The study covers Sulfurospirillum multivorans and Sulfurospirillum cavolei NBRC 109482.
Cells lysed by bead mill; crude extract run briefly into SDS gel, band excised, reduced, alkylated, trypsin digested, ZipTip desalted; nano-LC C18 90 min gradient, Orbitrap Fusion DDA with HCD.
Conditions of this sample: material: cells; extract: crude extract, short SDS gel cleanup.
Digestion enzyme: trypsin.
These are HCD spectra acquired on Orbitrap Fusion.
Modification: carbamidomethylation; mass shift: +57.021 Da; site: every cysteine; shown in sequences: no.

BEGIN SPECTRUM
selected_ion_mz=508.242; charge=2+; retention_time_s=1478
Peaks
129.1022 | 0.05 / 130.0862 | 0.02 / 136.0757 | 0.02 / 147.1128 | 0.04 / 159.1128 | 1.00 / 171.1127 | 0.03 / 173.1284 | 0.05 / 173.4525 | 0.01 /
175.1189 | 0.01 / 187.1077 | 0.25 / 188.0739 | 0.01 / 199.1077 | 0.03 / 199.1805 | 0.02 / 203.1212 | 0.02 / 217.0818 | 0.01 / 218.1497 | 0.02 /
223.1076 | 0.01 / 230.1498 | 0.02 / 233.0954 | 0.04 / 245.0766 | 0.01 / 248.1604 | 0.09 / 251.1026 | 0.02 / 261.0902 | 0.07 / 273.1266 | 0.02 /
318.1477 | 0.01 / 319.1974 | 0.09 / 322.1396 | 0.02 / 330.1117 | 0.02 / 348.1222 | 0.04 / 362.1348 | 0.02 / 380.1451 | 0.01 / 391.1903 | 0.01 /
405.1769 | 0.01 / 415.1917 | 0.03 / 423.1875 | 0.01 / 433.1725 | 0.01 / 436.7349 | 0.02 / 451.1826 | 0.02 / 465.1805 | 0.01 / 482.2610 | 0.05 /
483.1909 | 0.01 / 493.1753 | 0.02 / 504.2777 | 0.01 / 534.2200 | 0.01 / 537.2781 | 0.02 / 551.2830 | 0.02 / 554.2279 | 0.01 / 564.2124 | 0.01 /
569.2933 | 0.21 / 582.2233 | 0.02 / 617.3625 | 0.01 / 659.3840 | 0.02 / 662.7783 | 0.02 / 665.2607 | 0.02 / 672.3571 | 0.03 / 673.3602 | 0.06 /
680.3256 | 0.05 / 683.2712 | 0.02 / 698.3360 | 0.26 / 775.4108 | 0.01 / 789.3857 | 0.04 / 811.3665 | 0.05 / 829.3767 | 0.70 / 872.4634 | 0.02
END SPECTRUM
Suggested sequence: SVMESYATK
Confidence: 99%
PTMs: none
Chemical formula: C43H70N10O16S
Calculated monoisotopic mass: 1014.4692 Da
Cleavages seen: 7 of 8
Protein match: TPR repeat containing periplasmic protein (SMUL_0694, A0AA86DXE3)
Species: Sulfurospirillum multivorans
Order not shown by the fragments: S1-V2
Matched peaks:
m/z 147.1128: y1
m/z 248.1604: y2
m/z 319.1974: y3
m/z 482.2610: y4
m/z 569.2933: y5
m/z 698.3360: y6
m/z 829.3767: y7
m/z 415.1917: y7^2+
m/z 187.1077: b2
m/z 318.1477: b3
m/z 534.2200: b5
m/z 129.1022: y1-18
m/z 130.0862: y1-17
m/z 230.1498: y2-18
m/z 551.2830: y5-18
m/z 680.3256: y6-18
m/z 811.3665: y7-18
m/z 159.1128: a2
m/z 217.0818: internal ES
m/z 223.1076: internal SY-28
m/z 233.0954: internal ME-28
m/z 251.1026: internal SY
m/z 261.0902: internal ME
m/z 322.1396: internal SYA
m/z 330.1117: internal MES-18
m/z 348.1222: internal MES
m/z 362.1348: internal ESY-18
m/z 380.1451: internal ESY
m/z 423.1875: internal SYAT
m/z 451.1826: internal ESYA
m/z 136.0757: imm Y